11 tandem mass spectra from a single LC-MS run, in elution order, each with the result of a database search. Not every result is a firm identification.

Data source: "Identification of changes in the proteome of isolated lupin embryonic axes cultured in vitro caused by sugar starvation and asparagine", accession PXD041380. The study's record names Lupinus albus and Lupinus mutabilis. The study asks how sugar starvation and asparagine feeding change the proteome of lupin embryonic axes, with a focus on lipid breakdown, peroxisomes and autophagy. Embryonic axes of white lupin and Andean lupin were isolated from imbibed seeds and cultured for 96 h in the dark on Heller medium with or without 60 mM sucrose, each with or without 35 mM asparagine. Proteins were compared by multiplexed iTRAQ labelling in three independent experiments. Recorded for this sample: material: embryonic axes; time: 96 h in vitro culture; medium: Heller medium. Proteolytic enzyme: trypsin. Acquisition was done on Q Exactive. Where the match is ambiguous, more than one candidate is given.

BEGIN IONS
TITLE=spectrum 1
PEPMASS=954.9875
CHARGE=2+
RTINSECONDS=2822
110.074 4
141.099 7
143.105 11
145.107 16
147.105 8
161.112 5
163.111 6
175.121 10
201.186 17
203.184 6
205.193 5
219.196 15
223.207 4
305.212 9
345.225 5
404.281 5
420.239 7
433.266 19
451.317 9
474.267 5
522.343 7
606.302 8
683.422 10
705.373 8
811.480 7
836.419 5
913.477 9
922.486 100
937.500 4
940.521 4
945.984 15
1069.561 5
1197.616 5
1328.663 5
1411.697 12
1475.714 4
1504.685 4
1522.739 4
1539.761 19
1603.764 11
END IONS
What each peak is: 175.121 -> y1 +R | 345.225 -> y3 +VA | 683.422 -> y6 +PLQ | 811.480 -> y7 +Q | 940.521 -> y8 +E | 1069.561 -> y9 +E | 1197.616 -> y10 +Q | 1328.663 -> y11 +M | 1475.714 -> y12 +M[Oxidation] | 433.266 -> b1 +[iTRAQ8plex]-Q | 1411.697 -> y12-CH4SO | 922.486 -> p-CH4SO 2+ | 945.984 -> p-NH3 2+ | 305.212 -> tag ion
Best match: [iTRAQ8plex]-QM[Oxidation]MQEEQPLQVAR at M+1
Estimated probability: 90%
Other candidates: [iTRAQ8plex]-QMM[Oxidation]QEEQPLQVAR at M+1 (confidence 5%)
Localization is not certain.
Share of listed intensity explained: 50%
Bond coverage: 9 of 12
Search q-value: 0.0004
Order not shown by the fragments: P8-Q10, V11-A12

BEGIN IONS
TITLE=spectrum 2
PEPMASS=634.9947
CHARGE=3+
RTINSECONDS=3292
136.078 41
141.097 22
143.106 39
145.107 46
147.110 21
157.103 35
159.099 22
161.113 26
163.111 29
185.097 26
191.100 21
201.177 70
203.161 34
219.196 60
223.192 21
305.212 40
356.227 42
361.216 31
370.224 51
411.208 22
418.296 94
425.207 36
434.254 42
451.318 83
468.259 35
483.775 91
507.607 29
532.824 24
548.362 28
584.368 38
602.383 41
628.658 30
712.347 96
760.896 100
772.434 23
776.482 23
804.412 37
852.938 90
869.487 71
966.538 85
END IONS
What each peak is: 772.434 -> y7 | 869.487 -> y8 +P | 966.538 -> y9 +P | 483.775 -> y9 2+ | 434.254 -> b1 +[iTRAQ8plex]-E | 712.347 -> b3 +YD | 425.207 -> b4 2+ +H | 628.658 -> p-H2O 3+ | 136.078 -> imm Y | 305.212 -> tag ion
Best match: [iTRAQ8plex]-EYDHSPPANLLEGR at M+1
Estimated probability: 90%
Share of listed intensity explained: 31%
Bond coverage: 6 of 13
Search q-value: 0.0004
From protein: phospholipid:diacylglycerol acyltransferase (Lalb_Chr04g0263341, A0A6A4QQA5)
Protein positions: 614-627
Order not shown by the fragments: Y2-D3, A8-R14

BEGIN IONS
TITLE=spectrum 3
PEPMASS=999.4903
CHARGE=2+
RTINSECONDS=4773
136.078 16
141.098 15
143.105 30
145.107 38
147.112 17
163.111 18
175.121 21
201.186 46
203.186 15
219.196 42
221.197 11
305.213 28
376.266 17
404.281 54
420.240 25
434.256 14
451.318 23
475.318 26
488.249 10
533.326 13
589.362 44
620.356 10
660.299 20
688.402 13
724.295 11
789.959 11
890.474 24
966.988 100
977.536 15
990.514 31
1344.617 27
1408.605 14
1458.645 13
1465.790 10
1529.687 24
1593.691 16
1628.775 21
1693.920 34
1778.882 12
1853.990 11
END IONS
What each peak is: 175.121 -> y1 +R | 724.295 -> y6 | 1408.605 -> y12 | 1593.691 -> y14 +AN | 404.281 -> b1 +[iTRAQ8plex]-V | 475.318 -> b2 +A | 589.362 -> b3 +N | 488.249 -> y4-CH4SO | 660.299 -> y6-CH4SO | 1344.617 -> y12-CH4SO | 1458.645 -> y13-CH4SO | 1529.687 -> y14-CH4SO | 966.988 -> p-CH4SO 2+ | 305.213 -> tag ion
Best match: [iTRAQ8plex]-VANPIVEMDGDEM[Oxidation]TR at M+1
Estimated probability: 65%

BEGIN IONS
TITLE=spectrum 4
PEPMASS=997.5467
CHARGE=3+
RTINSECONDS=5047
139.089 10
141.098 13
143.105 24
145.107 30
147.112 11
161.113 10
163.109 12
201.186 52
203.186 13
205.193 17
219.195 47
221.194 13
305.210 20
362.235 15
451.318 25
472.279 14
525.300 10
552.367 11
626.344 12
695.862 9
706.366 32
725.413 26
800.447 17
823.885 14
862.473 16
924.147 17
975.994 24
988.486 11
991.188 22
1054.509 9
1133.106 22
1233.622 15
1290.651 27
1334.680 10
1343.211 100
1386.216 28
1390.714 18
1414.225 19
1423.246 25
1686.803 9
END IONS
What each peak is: 451.318 -> y1 +K[iTRAQ8plex] | 552.367 -> y2 +T | 1054.509 -> y6 | 800.447 -> y8 2+ +LK[iTRAQ8plex] | 1133.106 -> y14 2+ | 362.235 -> b1 +[iTRAQ8plex]-G | 525.300 -> b2 +Y | 626.344 -> b3 +T | 725.413 -> b4 +V | 862.473 -> b5 +H | 1390.714 -> b10 | 695.862 -> b10 2+ | 305.210 -> tag ion
Best match: [iTRAQ8plex]-GYTVHATIQDLK[iTRAQ8plex]DEEETK[iTRAQ8plex] at M+1
Estimated probability: 99%
Share of listed intensity explained: 25%
Bond coverage: 9 of 17
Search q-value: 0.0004
From protein: NAD-dependent epimerase/dehydratase domain-containing protein (LLUT_LOCUS36032, A0AAV1YLN9)
Protein positions: 26-43
Order not shown by the fragments: A6-D10, L11-K12, D13-E16

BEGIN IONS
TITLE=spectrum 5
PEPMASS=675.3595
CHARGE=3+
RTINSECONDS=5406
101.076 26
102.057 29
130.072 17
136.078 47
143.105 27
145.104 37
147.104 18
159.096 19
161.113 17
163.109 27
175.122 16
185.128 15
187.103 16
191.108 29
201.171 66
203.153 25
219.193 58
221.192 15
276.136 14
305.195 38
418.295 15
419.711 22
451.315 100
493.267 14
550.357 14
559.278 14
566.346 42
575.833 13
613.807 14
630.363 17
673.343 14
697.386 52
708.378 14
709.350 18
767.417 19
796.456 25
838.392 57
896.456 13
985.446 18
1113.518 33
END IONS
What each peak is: 451.315 -> y1 +K[iTRAQ8plex] | 566.346 -> y2 +D | 697.386 -> y3 +M | 796.456 -> y4 +V | 709.350 -> b3 +[iTRAQ8plex]-M[Oxidation]EQ | 838.392 -> b4 +E | 1113.518 -> b6 +FQ
Best match: [iTRAQ8plex]-M[Oxidation]EQEFQLVMDK[iTRAQ8plex] at M+2
Estimated probability: 99%
Share of listed intensity explained: 30%
Bond coverage: 7 of 10
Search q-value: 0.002
Order not shown by the fragments: M1-Q3, F5-Q6

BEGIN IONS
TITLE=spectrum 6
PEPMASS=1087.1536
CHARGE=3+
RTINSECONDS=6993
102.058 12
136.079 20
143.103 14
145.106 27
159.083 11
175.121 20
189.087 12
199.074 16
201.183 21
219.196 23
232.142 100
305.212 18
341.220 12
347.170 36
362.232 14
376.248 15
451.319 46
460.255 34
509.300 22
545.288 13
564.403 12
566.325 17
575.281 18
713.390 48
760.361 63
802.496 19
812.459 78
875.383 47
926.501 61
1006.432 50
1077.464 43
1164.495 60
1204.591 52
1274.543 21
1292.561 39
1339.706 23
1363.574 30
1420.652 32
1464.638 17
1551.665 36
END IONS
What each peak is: 175.121 -> y1 +R | 232.142 -> y2 +G | 347.170 -> y3 +N[Deamidated] | 460.255 -> y4 +L | 575.281 -> y5 +D | 760.361 -> y7 +GQ | 875.383 -> y8 +D | 362.232 -> b1 +[iTRAQ8plex]-G | 509.300 -> b2 +F | 566.325 -> b3 +G | 713.390 -> b4 +F | 812.459 -> b5 +V | 926.501 -> b6 +N | 1204.591 -> b8 +YD | 1420.652 -> b10 +SE | 189.087 -> int(ST) | 136.079 -> imm Y | 305.212 -> tag ion
Best match: [iTRAQ8plex]-GFGFVNYDSEEAASTAQSAM[Oxidation]DGQDLN[Deamidated]GR at M+1
Estimated probability: 90%
Share of listed intensity explained: 55%
Bond coverage: 15 of 27
From protein: RRM domain-containing protein (LLUT_LOCUS29101, A0AAV1Y205)
Protein positions: 75-102
Order not shown by the fragments: Y7-D8, S9-E10, E11-M20, G22-Q23

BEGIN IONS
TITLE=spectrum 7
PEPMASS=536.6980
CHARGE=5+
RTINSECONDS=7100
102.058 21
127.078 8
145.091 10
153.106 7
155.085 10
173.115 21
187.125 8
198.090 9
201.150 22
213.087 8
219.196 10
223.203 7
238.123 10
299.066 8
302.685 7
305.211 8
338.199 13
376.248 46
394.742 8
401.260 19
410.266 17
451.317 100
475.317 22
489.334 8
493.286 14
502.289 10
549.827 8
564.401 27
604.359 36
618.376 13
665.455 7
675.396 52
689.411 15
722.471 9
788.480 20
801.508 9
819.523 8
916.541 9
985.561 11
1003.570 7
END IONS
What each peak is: 451.317 -> y1 +K[iTRAQ8plex] | 564.401 -> y2 +I | 665.455 -> y3 +T | 722.471 -> y4 +G | 819.523 -> y5 +P | 410.266 -> y5 2+ | 376.248 -> b1 +[iTRAQ8plex]-A | 475.317 -> b2 +V | 604.359 -> b3 +E | 675.396 -> b4 +A | 788.480 -> b5 +I | 916.541 -> b6 +Q | 1003.570 -> b7 +S | 801.508 -> y5-H2O | 401.260 -> y5-H2O 2+ | 985.561 -> b7-H2O | 305.211 -> tag ion
Best match: [iTRAQ8plex]-AVEAIQSVENVEGNGGPGTIK[iTRAQ8plex] at M+2
Estimated probability: 40%
Other candidates: [iTRAQ8plex]-AVEAIQSVENVEGN[Deamidated]GGPGTIK[iTRAQ8plex] at M+1 (confidence 35%); [iTRAQ8plex]-AVEAIQSIETVEGNGGPGTIK[iTRAQ8plex] at M+1 (confidence 10%); [iTRAQ8plex]-AVEAIQSVEN[Deamidated]VEGNGGPGTIK[iTRAQ8plex] at M+1 (confidence 5%)
From protein: PR-10 protein (pr10, O24010)
Protein positions: 34-54

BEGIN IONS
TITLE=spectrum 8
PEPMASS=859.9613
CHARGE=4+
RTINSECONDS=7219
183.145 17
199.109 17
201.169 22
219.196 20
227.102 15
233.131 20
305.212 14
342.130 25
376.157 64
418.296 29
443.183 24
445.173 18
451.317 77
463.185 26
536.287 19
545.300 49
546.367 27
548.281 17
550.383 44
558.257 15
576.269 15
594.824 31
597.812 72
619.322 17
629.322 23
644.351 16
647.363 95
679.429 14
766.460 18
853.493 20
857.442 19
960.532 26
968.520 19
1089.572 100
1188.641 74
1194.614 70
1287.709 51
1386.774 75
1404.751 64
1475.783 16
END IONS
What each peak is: nothing assigned
Best match: no reliable match

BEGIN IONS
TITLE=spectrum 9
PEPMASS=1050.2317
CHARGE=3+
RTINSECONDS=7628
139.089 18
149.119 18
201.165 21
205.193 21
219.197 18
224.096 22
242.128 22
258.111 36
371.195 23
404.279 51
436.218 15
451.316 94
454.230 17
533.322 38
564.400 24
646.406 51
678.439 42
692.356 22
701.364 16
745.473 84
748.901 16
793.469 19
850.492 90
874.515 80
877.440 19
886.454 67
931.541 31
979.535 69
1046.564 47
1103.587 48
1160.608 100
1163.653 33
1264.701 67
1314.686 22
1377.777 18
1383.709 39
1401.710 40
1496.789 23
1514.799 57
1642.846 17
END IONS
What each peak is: 451.316 -> y1 +K[iTRAQ8plex] | 564.400 -> y2 +I | 678.439 -> y3 +N | 793.469 -> y4 +D | 850.492 -> y5 +G | 979.535 -> y6 +E | 1163.653 -> y8 +IA | 1264.701 -> y9 +T | 1377.777 -> y10 +I | 404.279 -> b1 +[iTRAQ8plex]-V | 533.322 -> b2 +E | 1401.710 -> b12 | 1514.799 -> b13 +I | 1642.846 -> b14 +Q | 1383.709 -> b12-H2O | 1496.789 -> b13-H2O
Best match: [iTRAQ8plex]-VEVVEGN[Deamidated]GGPGTIQQ[Deamidated]ITIAEGDNIK[iTRAQ8plex]
Estimated probability: 65%
Other candidates: [iTRAQ8plex]-VEVVEGN[Deamidated]GGPGTIQQITIAEGDNIK[iTRAQ8plex] at M+1 (confidence 10%); [iTRAQ8plex]-VEVVEGN[Deamidated]GGPGTIQ[Deamidated]QITIAEGDNIK[iTRAQ8plex] (confidence 10%)
From protein: Putative START-like domain, Bet v I type allergen (Lalb_Chr18g0059051, A0A6A4NRV5)
Protein positions: 42-66

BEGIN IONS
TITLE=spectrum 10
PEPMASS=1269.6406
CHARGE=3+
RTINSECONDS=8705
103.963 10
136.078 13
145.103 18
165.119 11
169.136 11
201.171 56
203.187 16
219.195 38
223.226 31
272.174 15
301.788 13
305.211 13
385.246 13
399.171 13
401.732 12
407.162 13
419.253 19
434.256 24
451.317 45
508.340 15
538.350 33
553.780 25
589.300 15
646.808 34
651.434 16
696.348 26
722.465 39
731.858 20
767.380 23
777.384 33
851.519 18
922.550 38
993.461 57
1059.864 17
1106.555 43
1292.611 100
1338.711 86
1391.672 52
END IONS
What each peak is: 451.317 -> y1 +K[iTRAQ8plex] | 538.350 -> y2 +S | 651.434 -> y3 +L | 722.465 -> y4 +A | 851.519 -> y5 +E | 922.550 -> y6 +A | 1338.711 -> y10 | 434.256 -> b1 +[iTRAQ8plex]-E | 777.384 -> b4 +VED | 993.461 -> b6 +SE | 1106.555 -> b7 +L | 1292.611 -> b9 +AD | 1391.672 -> b10 +V | 136.078 -> imm Y | 305.211 -> tag ion
Best match: [iTRAQ8plex]-EVEDSELADVAAVSAGNNYEVGN[Deamidated]MIAEALSK[iTRAQ8plex] at M+2
Estimated probability: 85%
Share of listed intensity explained: 57%
Bond coverage: 13 of 30
Order not shown by the fragments: V2-D4, S5-E6, A8-D9, A11-V21, G22-I25

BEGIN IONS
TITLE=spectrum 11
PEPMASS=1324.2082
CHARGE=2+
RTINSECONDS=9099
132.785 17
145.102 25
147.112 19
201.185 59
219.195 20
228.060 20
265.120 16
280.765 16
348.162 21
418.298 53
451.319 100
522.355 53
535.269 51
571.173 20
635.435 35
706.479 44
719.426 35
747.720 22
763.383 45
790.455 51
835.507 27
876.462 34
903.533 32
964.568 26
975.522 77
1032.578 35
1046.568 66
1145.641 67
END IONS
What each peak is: 451.319 -> y1 +K[iTRAQ8plex] | 522.355 -> y2 +A | 635.435 -> y3 +L | 706.479 -> y4 +A | 835.507 -> y5 +E | 964.568 -> y6 +E | 418.298 -> b1 +[iTRAQ8plex]-I | 719.426 -> b4 +TAE | 790.455 -> b5 +A | 903.533 -> b6 +L | 1032.578 -> b7 +E
Best match: [iTRAQ8plex]-ITAEALELDGC[Methylthio]TLEEALAK[iTRAQ8plex] at M+3
Estimated probability: 99%
Share of listed intensity explained: 45%
Bond coverage: 11 of 18
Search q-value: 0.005
Order not shown by the fragments: T2-E4, L8-L13